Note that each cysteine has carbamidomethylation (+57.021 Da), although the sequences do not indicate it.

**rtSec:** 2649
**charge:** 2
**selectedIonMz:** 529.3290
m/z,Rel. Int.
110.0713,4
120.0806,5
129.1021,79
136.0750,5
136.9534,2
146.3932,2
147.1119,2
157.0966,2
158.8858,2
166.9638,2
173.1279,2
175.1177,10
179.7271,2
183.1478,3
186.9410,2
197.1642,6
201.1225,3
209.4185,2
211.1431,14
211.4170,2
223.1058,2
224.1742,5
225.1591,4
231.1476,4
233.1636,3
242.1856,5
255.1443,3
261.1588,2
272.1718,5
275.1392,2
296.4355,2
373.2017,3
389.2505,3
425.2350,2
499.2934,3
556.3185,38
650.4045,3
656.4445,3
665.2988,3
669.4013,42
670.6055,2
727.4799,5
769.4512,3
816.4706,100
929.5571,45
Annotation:
- imm F, 120.0806
- y1, 175.1177
- internal-LP-CO, 183.1478
- internal-LP, 211.1431
- b2-H2O, 224.1742
- b2-NH3, 225.1591
- internal-LF-CO, 233.1636
- b2, 242.1856
- y2-NH3, 255.1443
- internal-LF, 261.1588
- y2, 272.1718
- b3, 389.2505
- y4, 499.2934
- y5, 556.3185
- y6, 669.4013
- b7-NH3, 769.4512
- y7, 816.4706
- y8, 929.5571
Peptide call: KLFIGNLPR
Match probability: 99%
PTMs: none; Chemical formula: C50H84N14O11

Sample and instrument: The sample under study is from Homo sapiens. MS/MS fragmentation: HCD.